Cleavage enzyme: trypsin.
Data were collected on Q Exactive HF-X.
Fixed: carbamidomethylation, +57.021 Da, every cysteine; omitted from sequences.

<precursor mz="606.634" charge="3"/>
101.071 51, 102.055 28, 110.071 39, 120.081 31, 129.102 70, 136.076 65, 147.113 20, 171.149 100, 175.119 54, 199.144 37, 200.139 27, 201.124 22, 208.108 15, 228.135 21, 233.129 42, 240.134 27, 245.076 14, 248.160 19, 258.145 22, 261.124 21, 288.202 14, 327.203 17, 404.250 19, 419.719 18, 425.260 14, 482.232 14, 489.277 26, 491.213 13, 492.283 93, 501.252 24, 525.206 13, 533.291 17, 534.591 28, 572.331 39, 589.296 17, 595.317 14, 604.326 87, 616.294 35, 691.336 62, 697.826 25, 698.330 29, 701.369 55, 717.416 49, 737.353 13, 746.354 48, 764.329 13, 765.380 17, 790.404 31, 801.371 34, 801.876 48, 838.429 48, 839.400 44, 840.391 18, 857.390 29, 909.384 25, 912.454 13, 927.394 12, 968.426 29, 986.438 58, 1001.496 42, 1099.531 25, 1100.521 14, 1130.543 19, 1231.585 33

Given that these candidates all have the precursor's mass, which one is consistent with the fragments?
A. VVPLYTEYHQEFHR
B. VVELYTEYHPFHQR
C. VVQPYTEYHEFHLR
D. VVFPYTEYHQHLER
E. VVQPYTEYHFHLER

VVQPYTEYHEFHLR (C). Compare the matched b and y ions: 2 for A, 5 for B, 16 for C, 2 for D and 13 for E.

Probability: 0.99
Ion assignments:
m/z 101.071: immonium Q
m/z 102.055: immonium E
m/z 110.071: immonium H
m/z 120.081: immonium F
m/z 136.076: immonium Y
m/z 171.149: a2+
m/z 175.119: y1+
m/z 199.144: b2+
m/z 200.139: internal VQ-CO
m/z 228.135: internal VQ
m/z 233.129: internal PY-CO
m/z 261.124: internal PY
m/z 288.202: y2+
m/z 327.203: b3+
m/z 419.719: y6++
m/z 425.260: y3+
m/z 491.213: internal PYTE
m/z 501.252: y7++
m/z 572.331: y4+
m/z 616.294: y9++
m/z 697.826: y10++
m/z 698.330: y10++ M+1
m/z 701.369: y5+
m/z 737.353: y11-H2O++
m/z 746.354: y11++
m/z 801.371: y12-H2O++
m/z 801.876: y12-NH3++
m/z 838.429: y6+
m/z 1001.496: y7+
m/z 1099.531: b9-H2O+
m/z 1130.543: y8+
m/z 1231.585: y9+